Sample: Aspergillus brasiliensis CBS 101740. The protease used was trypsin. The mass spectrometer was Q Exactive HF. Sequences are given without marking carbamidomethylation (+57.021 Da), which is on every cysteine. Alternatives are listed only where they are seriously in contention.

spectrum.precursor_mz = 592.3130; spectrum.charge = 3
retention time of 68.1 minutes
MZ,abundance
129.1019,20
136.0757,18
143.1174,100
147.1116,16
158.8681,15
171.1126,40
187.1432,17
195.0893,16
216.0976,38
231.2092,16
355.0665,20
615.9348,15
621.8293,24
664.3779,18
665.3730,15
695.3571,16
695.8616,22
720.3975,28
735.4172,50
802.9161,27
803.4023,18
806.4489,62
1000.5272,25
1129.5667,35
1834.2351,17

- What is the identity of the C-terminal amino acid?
  Residue: arginine (R).

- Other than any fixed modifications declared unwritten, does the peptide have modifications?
  No.

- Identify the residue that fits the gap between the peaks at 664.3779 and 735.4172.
  Observed difference: 71.0393. Matching residue: alanine (A). Residue mass: 71.0371.

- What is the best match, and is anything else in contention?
  - GISQFIEGHAAAFASIR [0.99]

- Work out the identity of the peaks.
  664.38 = y6; 735.42 = y7; 806.45 = y8; 1000.53 = y10; 1129.57 = y11; 621.83 = y12^2; 695.36 = y13^2; 802.92 = y15^2; 171.11 = b2; 143.12 = a2; 216.10 = internal-SQ; 695.86 = y13^2 M+1

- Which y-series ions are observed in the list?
  y6, y7, y8, y10, y11, y12, y13 and y15.